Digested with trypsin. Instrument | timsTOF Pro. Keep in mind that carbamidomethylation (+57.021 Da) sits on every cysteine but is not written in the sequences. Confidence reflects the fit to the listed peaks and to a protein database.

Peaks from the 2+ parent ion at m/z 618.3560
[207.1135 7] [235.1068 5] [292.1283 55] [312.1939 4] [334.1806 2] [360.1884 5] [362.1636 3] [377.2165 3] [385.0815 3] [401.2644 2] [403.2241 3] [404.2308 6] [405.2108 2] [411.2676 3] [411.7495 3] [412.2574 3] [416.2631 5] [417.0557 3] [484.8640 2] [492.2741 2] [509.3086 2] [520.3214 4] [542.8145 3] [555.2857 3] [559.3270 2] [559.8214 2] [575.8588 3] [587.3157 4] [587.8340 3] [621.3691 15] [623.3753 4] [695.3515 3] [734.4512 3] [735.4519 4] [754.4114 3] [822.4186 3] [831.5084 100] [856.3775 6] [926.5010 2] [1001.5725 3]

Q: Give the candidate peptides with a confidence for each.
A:
1. AYGLPITVFVR (0.90)

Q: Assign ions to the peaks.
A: y4 = 520.3214, y5 = 621.3691, y6 = 734.4512, y7 = 831.5084, b2 = 235.1068, b3 = 292.1283, b4 = 405.2108, y3-NH3 = 404.2308, a2 = 207.1135, a4 = 377.2165

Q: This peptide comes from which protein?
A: AsnC-family transcriptional regulator (CCNA_03270, A0A0H3CEG3), residues 58 to 68.